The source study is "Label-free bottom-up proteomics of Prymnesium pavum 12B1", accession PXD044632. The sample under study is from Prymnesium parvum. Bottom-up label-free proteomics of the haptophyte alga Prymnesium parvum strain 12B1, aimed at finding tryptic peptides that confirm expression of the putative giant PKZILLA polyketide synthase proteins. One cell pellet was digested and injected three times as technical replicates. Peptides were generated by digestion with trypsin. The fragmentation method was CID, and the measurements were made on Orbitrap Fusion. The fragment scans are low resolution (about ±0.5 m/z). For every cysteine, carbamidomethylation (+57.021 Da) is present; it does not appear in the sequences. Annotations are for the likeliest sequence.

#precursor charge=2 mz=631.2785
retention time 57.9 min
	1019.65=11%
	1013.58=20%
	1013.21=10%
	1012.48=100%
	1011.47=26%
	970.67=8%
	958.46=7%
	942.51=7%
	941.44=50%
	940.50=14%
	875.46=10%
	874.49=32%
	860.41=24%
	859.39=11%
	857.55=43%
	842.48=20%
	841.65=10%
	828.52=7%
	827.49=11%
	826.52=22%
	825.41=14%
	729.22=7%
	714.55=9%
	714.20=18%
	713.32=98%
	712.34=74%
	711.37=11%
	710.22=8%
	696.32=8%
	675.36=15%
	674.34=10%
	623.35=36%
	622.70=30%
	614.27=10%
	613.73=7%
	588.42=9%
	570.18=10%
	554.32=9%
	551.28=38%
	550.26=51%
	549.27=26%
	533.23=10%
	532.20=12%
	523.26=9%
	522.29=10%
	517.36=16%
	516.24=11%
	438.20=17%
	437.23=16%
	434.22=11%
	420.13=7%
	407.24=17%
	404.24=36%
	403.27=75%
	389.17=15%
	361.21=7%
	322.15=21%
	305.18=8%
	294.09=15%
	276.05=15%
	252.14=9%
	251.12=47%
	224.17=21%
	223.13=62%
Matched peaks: 305.18 y3, 434.22 y4, 549.27 y5, 712.34 y6, 825.41 y7, 940.50 y8, 1011.47 y9, 251.12 b2, 322.15 b3, 437.23 b4, 550.26 b5, 713.32 b6, 420.13 b4-NH3, 696.32 b6-NH3, 223.13 a2, 294.09 a3, 522.29 a5, 532.20 y5-NH3 or b5-H2O, 714.20 b6 M+1
Proposed sequence: SYADIYDESAK (99%)
Chemical formula: C55H80N12O22 | Explained intensity: 38% | Protein: ABC1 atypical kinase-like domain-containing protein (AB1Y20_015845, A0AB34JZP6) | Precursor neutral mass: 1260.542 Da | Residues whose order the peaks leave open: S1-Y2, S9-K11